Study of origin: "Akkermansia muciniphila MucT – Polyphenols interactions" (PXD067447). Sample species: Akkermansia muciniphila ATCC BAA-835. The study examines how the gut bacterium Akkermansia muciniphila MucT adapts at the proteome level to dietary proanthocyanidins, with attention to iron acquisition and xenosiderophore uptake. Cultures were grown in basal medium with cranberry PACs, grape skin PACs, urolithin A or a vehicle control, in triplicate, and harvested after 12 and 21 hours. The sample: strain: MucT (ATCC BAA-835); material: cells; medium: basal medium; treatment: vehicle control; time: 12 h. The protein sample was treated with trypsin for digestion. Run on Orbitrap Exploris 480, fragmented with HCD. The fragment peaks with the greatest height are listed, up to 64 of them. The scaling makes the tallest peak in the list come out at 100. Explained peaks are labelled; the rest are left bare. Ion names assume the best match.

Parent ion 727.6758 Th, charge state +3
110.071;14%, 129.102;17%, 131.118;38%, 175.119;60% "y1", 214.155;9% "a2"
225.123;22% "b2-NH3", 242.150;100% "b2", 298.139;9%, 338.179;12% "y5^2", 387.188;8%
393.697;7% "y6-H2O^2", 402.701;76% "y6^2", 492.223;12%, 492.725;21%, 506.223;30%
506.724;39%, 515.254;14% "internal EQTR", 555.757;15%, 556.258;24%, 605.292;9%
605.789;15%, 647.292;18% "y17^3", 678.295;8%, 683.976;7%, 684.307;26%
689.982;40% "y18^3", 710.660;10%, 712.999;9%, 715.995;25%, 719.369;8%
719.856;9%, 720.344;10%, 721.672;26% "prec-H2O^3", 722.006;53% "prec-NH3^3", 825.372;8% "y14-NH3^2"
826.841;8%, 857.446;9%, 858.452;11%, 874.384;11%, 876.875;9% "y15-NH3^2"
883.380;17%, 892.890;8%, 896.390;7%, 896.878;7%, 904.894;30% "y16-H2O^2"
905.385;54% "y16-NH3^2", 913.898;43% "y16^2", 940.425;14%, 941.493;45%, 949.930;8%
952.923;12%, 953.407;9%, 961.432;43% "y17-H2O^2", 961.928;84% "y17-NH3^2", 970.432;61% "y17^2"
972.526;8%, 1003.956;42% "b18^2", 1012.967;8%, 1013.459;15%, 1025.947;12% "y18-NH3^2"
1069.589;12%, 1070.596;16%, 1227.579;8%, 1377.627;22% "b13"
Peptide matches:
  LQIGCGNERGSFDEQTRDR (very likely, 90%)
Mods: none
Monoisotopic mass: 2180.0029 Da
Intensity explained: 59%
Measured neutral mass: 2180.006 Da
Order taken from the database: G4-D13, Q15-D18